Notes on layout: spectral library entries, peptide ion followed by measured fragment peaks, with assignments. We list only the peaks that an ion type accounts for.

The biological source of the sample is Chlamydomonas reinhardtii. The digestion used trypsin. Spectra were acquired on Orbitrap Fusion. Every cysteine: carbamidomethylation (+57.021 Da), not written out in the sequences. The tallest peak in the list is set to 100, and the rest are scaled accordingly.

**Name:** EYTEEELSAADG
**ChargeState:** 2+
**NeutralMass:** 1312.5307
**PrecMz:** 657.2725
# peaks
> 115.087:7 (int. AA-CO)
> 131.081:9 (int. SA-CO)
> 136.075:15 (imm(Y))
> 141.065:14 (int. SA-H2O)
> 143.081:10 (int. AA)
> 159.076:43 (int. SA)
> 173.055:39 (y2-H2O+)
> 187.071:47 (int. AD)
> 191.066:100 (y2+)
> 213.087:5 (int. TE-H2O)
> 230.113:20 (int. SAA)
> 231.097:17 (int. TE)
> 241.079:7 (int. EE-H2O)
> 244.092:6 (y3-H2O+)
> 258.107:15 (int. AAD)
> 259.091:32 (int. EE)
> 262.102:15 (y3+)
> 265.117:24 (a2+)
> 275.102:8 (b2-H2O+)
> 293.110:5 (b2+)
> 342.126:5 (int. TEE-H2O)
> 345.138:18 (int. SAAD)
> 360.139:9 (int. TEE)
> 370.124:8 (int. EEE-H2O)
> 372.176:5 (int. EEL)
> 376.148:25 (b3-H2O+)
> 388.132:8 (int. EEE)
> 394.157:6 (b3+)
> 489.179:17 (int. TEEE)
> 505.190:8 (b4-H2O+)
> 523.205:8 (b4+)
> 634.232:10 (b5-H2O+)
> 652.248:7 (b5+)
> 763.269:25 (b6-H2O+)
> 781.281:24 (b6+)
> 963.386:8 (b8-H2O+)
> 981.388:7 (b8+)
Chance of being right: 0.99

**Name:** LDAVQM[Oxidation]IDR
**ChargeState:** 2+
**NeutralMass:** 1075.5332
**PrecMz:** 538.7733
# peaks
> 84.045:6 (imm(Q-NH3))
> 86.097:100 (imm(L/I))
> 101.072:6 (imm(Q))
> 175.119:35 (y1+)
> 201.123:36 (a2+)
> 229.118:77 (b2+)
> 290.145:7 (y2+)
> 300.155:54 (b3+)
> 330.660:9 (y5-H2O++)
> 403.229:7 (y3+)
> 486.267:18 (y4-CH4SO+)
> 550.268:18 (y4+)
> 614.326:46 (y5-CH4SO+)
> 678.322:52 (y5+)
> 713.394:19 (y6-CH4SO+)
> 777.389:25 (y6+)
> 848.429:7 (y7+)
> 899.453:20 (y8-CH4SO+)
> 963.450:18 (y8+)
Chance of being right: 0.99

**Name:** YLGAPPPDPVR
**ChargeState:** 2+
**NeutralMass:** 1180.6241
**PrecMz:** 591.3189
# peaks
> 86.097:33 (imm(L/I))
> 136.075:62 (imm(Y))
> 175.118:14 (y1+)
> 249.159:65 (a2+)
> 277.154:36 (b2+)
> 334.176:54 (b3+)
> 340.692:13 (y6++)
> 371.239:46 (y3+)
> 389.218:60 (y7++)
> 680.369:15 (y6+)
> 777.425:100 (y7+)
> 905.476:54 (y9+)
Chance of being right: 0.99

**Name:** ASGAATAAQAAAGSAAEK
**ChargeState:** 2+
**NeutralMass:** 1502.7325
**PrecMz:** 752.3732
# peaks
> 129.103:10 (y1-H2O+)
> 198.086:36 (b3-H2O+)
> 200.103:11 (int. AQ)
> 216.097:35 (b3+)
> 259.141:36 (a4+)
> 269.125:9 (b4-H2O+)
> 271.138:9 (int. AAQ)
> 287.135:53 (b4+)
> 358.172:16 (b5+)
> 441.208:46 (b6-H2O+)
> 505.261:12 (y5+)
> 512.247:31 (b7-H2O+)
> 530.254:11 (b7+)
> 562.281:42 (y6+)
> 633.319:43 (y7+)
> 704.361:44 (y8+)
> 775.397:58 (y9+)
> 903.448:46 (y10+)
> 974.488:100 (y11+)
> 1045.526:75 (y12+)
> 1146.579:60 (y13+)
> 1217.605:30 (y14+)
Chance of being right: 0.99